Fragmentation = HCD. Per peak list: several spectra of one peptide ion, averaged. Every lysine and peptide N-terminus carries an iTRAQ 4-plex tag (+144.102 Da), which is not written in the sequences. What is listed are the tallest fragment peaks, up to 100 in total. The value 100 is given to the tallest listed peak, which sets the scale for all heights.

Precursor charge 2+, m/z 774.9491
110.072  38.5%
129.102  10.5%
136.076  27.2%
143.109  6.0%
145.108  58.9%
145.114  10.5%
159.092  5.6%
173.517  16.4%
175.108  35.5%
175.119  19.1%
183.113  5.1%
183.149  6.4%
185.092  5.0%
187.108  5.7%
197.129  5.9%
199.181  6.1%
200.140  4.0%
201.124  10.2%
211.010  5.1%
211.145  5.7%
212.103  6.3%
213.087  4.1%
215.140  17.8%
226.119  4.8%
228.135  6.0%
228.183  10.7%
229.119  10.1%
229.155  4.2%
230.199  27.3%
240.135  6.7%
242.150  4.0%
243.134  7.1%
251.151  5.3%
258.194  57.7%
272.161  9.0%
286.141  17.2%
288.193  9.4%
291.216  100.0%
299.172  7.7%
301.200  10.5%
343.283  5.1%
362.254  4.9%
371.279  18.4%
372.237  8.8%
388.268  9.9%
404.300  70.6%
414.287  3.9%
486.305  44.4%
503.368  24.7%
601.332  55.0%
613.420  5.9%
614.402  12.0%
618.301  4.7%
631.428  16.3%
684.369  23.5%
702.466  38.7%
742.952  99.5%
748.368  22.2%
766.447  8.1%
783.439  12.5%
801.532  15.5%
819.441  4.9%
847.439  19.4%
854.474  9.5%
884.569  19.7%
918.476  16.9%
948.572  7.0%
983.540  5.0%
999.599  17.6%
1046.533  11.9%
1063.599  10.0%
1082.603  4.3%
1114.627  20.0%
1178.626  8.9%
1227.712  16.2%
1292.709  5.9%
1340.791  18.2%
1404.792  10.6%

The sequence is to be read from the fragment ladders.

A neutral mass of 1547.884 Da follows from the precursor at m/z 774.9491 with charge 2+.

y-ion series, C-terminus onward, starting at 19.018 (water plus a proton):
y1 291.216: +272.198 = K(+144.10)
y2 404.300: +113.084 = L/I
y3 503.368: +99.068 = V
y4 631.428: +128.060 = Q
y5 702.466: +71.038 = A
y6 801.532: +99.066 = V
y7 948.572: +147.040 = M(+15.99)
y8 1063.599: +115.027 = D
y9 1178.626: +115.027 = D
How far from the last y ion to MH+? 370.26 = a gap consistent with L/I + L/I, after taking off the terminal +144.10

b ions in order from the N-terminus, measured from a proton (1.007):
b1 258.194: +257.187 = L/I with the terminal +144.10
b2 371.279: +113.085 = L/I
b3 486.305: +115.026 = D
b4 601.332: +115.027 = D
b5 748.368: +147.036 = M(+15.99)
b6 847.439: +99.071 = V
b7 918.476: +71.037 = A
b8 1046.533: +128.057 = Q
The last b ion falls 484.35 short of MH+ minus water, which corresponds to unidentified residues

LIDDM(ox)VAQVLK matches; calculated mass 1547.884 Da. Note that the steps do not separate L from I.

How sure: very strong
Annotated peaks: 145.11: cleaved tag, 200.14: int(QV-CO), 201.12: int(ID-CO), 228.14: int(QV), 229.12: int(ID), 230.20: a1, 258.19: b1, 291.22: y1, 299.17: int(VAQ), 343.28: a2, 371.28: b2, 404.30: y2, 486.31: b3, 503.37: y3, 601.33: b4, 613.42: y4-H2O, 614.40: y4-NH3, 631.43: y4, 684.37: b5-CH4SO, 702.47: y5, 742.95: precursor-CH4SO++, 748.37: b5, 783.44: b6-CH4SO, 801.53: y6, 819.44: a6, 847.44: b6, 854.47: b7-CH4SO, 884.57: y7-CH4SO, 918.48: b7, 948.57: y7, 999.60: y8-CH4SO, 1046.53: b8, 1063.60: y8, 1114.63: y9-CH4SO, 1178.63: y9, 1227.71: y10-CH4SO